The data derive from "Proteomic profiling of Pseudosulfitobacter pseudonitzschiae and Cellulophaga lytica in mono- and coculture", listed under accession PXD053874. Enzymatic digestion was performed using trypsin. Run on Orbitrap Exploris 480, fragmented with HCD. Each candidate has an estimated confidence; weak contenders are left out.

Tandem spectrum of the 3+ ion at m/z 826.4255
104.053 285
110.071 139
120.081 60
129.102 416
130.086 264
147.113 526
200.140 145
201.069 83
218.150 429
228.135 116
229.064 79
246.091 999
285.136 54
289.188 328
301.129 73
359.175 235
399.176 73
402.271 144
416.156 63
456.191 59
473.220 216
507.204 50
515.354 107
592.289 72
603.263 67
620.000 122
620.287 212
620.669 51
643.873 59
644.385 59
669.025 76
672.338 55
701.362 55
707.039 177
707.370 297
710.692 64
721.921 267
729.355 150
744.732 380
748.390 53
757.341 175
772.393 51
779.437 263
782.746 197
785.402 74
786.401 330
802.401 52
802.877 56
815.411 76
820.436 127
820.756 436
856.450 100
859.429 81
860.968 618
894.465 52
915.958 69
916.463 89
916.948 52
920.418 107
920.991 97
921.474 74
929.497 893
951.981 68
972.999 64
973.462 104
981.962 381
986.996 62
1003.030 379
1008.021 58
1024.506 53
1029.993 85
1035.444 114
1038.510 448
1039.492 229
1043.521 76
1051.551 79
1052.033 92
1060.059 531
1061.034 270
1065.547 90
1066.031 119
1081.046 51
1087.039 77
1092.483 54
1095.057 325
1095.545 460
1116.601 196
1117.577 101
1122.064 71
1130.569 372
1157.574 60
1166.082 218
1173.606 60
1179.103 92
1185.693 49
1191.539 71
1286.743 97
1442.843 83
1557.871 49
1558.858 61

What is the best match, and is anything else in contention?
MNINFHYDGVTASNRLEILAAK (prob. 0.99)

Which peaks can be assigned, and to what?
mz,ion
104.053,imm. M
110.071,imm. H
120.081,imm. F
129.102,y1-H2O
130.086,y1-NH3
147.113,y1
200.140,y2-H2O
218.150,y2
228.135,int(NI)
229.064,b2-NH3
246.091,b2
285.136,int(FH)
289.188,y3
301.129,int(HY)
359.175,b3
399.176,int(NFH)
402.271,y4
416.156,int(HYD)
456.191,b4-NH3
473.220,b4
515.354,y5
592.289,a5
603.263,b5-NH3
620.287,b5
643.873,y12++
644.385,y6
707.039,y19+++
707.370,y19+++ 13C
721.921,y14++
729.355,a6
744.732,y20+++
757.341,b6
779.437,y15++
782.746,y21+++
820.436,p-H2O+++
820.756,p-NH3+++
860.968,y16++
920.418,b7
920.991,y17-NH3++
929.497,y17++
973.462,b17-NH3++
981.962,b17++
1003.030,y18++
1029.993,b18-NH3++
1035.444,b8
1038.510,b18++
1051.551,y19-NH3++
1060.059,y19++
1095.057,b19++
1116.601,y20++
1122.064,b20-NH3++
1130.569,b20++
1157.574,b21-NH3++
1166.082,b21++
1173.606,y21++
1185.693,y11
1191.539,b10
1286.743,y12
1442.843,y14
1557.871,y15